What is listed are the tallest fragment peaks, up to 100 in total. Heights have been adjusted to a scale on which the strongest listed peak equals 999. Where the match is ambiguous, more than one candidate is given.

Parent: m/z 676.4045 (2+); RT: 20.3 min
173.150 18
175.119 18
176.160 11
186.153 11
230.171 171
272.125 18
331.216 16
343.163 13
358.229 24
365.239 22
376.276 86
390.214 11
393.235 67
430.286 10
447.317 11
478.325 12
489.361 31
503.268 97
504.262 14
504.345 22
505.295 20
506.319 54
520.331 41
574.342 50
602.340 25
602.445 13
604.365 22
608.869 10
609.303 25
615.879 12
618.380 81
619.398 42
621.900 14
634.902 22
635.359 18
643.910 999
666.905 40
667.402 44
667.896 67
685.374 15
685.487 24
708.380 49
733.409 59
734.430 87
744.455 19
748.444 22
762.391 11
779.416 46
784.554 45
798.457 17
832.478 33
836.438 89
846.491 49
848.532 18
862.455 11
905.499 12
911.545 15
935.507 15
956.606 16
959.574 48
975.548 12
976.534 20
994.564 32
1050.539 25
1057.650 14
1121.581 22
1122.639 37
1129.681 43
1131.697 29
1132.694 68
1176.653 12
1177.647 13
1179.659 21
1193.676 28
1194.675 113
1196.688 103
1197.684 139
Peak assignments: 376.276 y1; 447.317 y2; 618.380 y4; 733.409 y5; 846.491 y6; 959.574 y7; 393.235 b1; 506.319 b2; 619.398 b3; 734.430 b4; 905.499 b6; 976.534 b7; 430.286 y2-17; 365.239 a1; 478.325 a2; 667.402 parent-18^2; 667.896 parent-17^2; 343.163 LDN internal; 230.171 intact tag
Rank 1: [+229.1629]-YLLDNGAK[+229.1629]
Confidence: confident, 99%
Modifications: a TMT 6/10/11-plex tag on the N-terminus and a TMT 6/10/11-plex tag on K8
Intensity explained: 26%
Cleavages seen: 6 of 7
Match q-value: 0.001
Neutral mass: 1350.794 Da
Probably co-isolated: [+229.1629]-TGDVM[+15.9949]ILK[+229.1629] [z=2] - 489.361 y2; 503.268 b3; 602.340 b4; 602.445 y3; 862.455 b6; 975.548 b7

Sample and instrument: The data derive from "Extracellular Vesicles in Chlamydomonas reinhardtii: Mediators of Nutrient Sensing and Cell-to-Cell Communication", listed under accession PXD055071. Organism: Chlamydomonas reinhardtii. The sample: material: extracellular vesicles from culture medium. Cleavage enzyme: trypsin. MS instrument: Orbitrap Fusion | fragmentation: HCD.